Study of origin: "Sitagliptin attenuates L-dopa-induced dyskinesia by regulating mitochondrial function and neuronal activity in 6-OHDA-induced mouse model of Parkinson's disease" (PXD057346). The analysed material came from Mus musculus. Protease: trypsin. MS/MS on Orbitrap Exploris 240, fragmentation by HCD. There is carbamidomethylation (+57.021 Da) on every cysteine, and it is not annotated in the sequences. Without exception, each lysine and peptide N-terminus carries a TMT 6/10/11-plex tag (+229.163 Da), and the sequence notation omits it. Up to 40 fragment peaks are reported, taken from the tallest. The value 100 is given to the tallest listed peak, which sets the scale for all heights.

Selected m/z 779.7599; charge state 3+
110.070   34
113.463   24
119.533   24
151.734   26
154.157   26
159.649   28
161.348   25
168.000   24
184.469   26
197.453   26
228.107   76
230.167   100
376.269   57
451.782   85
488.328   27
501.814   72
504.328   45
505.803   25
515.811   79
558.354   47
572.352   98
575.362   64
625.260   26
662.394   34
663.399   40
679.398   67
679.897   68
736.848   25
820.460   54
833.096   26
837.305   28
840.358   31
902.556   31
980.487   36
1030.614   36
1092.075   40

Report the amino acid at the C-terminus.
K (lysine).

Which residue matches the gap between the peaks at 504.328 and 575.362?
That is a gap of 71.034, so it matches alanine (A) (residue mass 71.037).

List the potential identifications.
LKSDGALVDCGTSAQK
Assignment confidence: 99%

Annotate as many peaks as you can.
whole tag (230.17) | y1+ (376.27) | b4++ (451.78) | y2+ (504.33) | b6++ (515.81) | b7++ (572.35) | y3+ (575.36) | y4+ (662.39) | b9++ (679.40) | b9++ iso1 (679.90) | y6+ (820.46) | b4+ (902.56) | y7+ (980.49) | b6+ (1030.61)

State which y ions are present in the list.
y1, y2, y3, y4, y6 and y7.

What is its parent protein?
Sepiapterin reductase (Spr, Q64105), residues 226 to 241.